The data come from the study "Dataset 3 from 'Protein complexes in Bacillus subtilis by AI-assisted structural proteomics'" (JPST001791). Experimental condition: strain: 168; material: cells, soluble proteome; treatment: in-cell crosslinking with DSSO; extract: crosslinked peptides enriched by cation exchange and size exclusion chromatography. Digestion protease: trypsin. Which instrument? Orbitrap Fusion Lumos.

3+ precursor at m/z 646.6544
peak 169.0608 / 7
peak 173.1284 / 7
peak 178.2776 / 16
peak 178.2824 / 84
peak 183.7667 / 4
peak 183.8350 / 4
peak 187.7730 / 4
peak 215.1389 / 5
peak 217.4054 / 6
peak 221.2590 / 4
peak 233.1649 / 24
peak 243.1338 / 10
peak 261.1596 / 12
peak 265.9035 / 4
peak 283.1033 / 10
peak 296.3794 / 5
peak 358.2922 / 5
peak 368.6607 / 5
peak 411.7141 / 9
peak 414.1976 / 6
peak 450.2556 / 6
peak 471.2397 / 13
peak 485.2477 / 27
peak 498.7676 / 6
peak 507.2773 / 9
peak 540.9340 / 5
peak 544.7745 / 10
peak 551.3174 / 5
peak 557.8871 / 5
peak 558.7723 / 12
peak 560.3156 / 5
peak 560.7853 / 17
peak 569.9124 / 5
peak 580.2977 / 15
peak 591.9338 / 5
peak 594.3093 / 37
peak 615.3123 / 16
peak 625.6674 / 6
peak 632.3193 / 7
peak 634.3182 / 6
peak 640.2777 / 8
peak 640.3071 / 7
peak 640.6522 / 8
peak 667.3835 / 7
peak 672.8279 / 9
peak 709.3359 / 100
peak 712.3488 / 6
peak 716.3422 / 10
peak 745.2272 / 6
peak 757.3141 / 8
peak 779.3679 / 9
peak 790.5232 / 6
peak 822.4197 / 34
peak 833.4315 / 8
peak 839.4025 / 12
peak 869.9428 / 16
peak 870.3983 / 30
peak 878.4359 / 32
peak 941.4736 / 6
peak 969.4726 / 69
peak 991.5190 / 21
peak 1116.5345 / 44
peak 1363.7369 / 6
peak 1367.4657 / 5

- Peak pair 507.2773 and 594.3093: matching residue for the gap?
  The spacing of 87.0320 matches serine (S), whose residue mass is 87.0320.

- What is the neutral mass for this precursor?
  1936.941 Da = 3 × (m/z − 1.00728).

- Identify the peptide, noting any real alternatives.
    FIEDHDLVFIDSGTTTK (0.99)

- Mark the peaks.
  y4 at 450.2556 | y5 at 507.2773 | y6 at 594.3093 | y7 at 709.3359 | y8 at 822.4197 | y8^2 at 411.7141 | y9^2 at 485.2477 | y15^2 at 839.4025 | b2 at 261.1596 | b6 at 757.3141 | b7 at 870.3983 | b8 at 969.4726 | b9 at 1116.5345 | b9^2 at 558.7723 | b10^2 at 615.3123 | b11^2 at 672.8279 | b12^2 at 716.3422 | a2 at 233.1649 | a8 at 941.4736 | prec-H2O^3 at 640.6522 | int(IE-CO) at 215.1389 | int(IE) at 243.1338

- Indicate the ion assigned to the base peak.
  The ion y7 gives the peak at m/z 709.3359; it corresponds to the last 7 residues (DSGTTTK), charge 1+.